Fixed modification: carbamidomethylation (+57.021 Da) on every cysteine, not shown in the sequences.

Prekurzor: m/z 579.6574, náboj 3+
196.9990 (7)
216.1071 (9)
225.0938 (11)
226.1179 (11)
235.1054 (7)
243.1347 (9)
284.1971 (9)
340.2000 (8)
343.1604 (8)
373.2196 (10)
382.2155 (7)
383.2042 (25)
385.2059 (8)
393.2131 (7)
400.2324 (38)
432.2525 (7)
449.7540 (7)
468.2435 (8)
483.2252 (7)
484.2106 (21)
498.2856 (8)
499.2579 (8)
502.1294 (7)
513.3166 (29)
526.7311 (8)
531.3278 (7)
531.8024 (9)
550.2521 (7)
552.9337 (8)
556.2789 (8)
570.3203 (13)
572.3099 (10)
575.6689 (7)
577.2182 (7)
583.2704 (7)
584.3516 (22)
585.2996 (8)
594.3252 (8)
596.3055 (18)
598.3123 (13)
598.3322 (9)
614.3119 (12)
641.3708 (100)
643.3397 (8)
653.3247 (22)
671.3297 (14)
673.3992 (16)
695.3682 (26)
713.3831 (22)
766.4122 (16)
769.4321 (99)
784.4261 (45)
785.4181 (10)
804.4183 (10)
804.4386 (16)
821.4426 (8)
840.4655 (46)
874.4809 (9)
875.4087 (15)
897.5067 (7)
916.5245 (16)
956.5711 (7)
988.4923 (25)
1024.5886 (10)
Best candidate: ISVDQAVAIAQGALPGAR (secure)
PTMs: none; Molecular formula: C75H129N23O24; Calculated mass: 1735.9581 Da; Intensity explained: 54%; Cleavages seen: 9 of 17; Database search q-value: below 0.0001; From protein: Iron-regulated membrane protein (CCNA_01860, A0A0H3C8Z2); Organism: Caulobacter vibrioides; Stretches of unproven order: I1-A6, P15-R18
Peak identities: 226.1179 int. PGA; 284.1971 int. VAI; 343.1604 int. VDQ; 383.2042 y4-NH3+; 400.2324 y4+; 513.3166 y5+; 584.3516 y6+; 596.3055 b6-H2O+; 614.3119 b6+; 641.3708 y7+; 695.3682 b7-H2O+; 713.3831 b7+; 766.4122 b8-H2O+; 769.4321 y8+; 784.4261 b8+; 840.4655 y9+; 897.5067 b9+; 1024.5886 y11+

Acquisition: Derived from Caulobacter vibrioides NA1000. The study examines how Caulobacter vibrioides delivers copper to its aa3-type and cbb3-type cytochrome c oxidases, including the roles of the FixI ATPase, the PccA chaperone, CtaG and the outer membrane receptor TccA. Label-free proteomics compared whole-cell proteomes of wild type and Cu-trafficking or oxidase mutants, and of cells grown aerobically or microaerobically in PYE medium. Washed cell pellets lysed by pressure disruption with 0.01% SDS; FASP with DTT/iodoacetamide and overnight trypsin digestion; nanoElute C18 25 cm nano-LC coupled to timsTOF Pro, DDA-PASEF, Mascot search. Sample conditions: strain: NA1000; material: whole cells. Digestion enzyme: trypsin. Tandem mass spectra were obtained on timsTOF Pro.